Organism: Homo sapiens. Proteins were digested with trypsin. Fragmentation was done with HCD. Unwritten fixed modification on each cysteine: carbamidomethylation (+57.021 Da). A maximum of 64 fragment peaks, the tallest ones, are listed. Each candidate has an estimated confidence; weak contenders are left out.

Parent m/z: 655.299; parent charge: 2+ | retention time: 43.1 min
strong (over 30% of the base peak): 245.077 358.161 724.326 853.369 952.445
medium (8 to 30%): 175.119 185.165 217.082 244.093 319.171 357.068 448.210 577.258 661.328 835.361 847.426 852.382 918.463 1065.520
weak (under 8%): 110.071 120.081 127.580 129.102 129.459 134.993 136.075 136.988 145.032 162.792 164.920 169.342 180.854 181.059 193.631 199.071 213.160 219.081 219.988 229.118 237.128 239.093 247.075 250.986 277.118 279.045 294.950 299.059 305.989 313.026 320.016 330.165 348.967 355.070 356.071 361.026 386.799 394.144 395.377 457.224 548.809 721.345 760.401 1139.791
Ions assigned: 175.119 (y1 +R), 319.171 (y3 +GS), 448.210 (y4 +E), 577.258 (y5 +Q(deam)), 724.326 (y6 +F), 853.369 (y7 +E), 952.445 (y8 +V), 1065.520 (y9 +L), 245.077 (b2 +DE), 358.161 (b3 +L), 457.224 (b4 +V), 835.361 (y7-H2O), 217.082 (a2), 330.165 (a3), 185.165 (int LV-CO), 213.160 (int LV), 229.118 (int VE), 277.118 (int EF), 120.081 (imm(F))
Top candidate: DELVEFQ(deam)EGSR [99%]
Mods: deamidation on Q7
Intensity explained: 74%
Backbone bonds with an ion: 8 of 10
Measured neutral mass: 1308.583 Da